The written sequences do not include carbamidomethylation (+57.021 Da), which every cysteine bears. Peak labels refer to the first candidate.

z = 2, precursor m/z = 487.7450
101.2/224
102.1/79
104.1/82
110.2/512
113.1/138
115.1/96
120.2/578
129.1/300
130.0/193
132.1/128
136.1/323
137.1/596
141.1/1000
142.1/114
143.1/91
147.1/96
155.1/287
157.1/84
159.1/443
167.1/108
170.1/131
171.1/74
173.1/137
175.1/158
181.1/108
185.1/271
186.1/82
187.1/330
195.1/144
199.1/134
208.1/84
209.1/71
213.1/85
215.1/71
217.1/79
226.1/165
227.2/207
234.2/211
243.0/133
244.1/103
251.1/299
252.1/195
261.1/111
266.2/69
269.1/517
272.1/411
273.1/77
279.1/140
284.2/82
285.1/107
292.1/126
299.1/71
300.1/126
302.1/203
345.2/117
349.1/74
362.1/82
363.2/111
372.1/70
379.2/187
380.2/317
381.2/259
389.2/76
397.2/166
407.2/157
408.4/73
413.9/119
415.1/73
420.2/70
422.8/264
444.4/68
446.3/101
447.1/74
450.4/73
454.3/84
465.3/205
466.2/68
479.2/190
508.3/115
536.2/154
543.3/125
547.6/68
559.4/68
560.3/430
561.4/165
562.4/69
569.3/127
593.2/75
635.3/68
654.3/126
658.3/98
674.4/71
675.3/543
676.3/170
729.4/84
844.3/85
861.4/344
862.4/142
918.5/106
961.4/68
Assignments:
155.1: y1
269.1: y2
397.2: y3
560.3: y4
675.3: y5
861.4: y6
300.1: b2
137.1: y1-H2O
251.1: y2-H2O
379.2: y3-H2O
380.2: y3-NH3
543.3: y4-NH3
272.1: a2
136.1: imm Y
159.1: imm W
561.4: y4 iso1
676.3: y5 iso1
862.4: y6 iso1
Possible identities:
1) IWDYQNK[+8.0142] [0.99]
Molecular formula: C39[13C]6H63N9[15N]2O13
Error: +0.6 ppm
Share of listed intensity explained: 33%
Taxon: Homo sapiens
Measured neutral mass: 973.475 Da
Residues whose order the peaks leave open: none

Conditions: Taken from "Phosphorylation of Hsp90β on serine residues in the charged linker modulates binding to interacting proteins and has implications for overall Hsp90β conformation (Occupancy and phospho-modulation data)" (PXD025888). The sample was sourced from Homo sapiens. Hsp90β immunopurified, SDS-PAGE, trypsin/LysC digestion, SILAC heavy reference mixed 1:1; or miST digestion with TiO2 phosphopeptide enrichment. Orbitrap Fusion, nanoLC C18, PRM or DDA. Mass spectrometer used: Orbitrap Fusion. Low-resolution MS/MS; allow 0.5 m/z on fragment masses.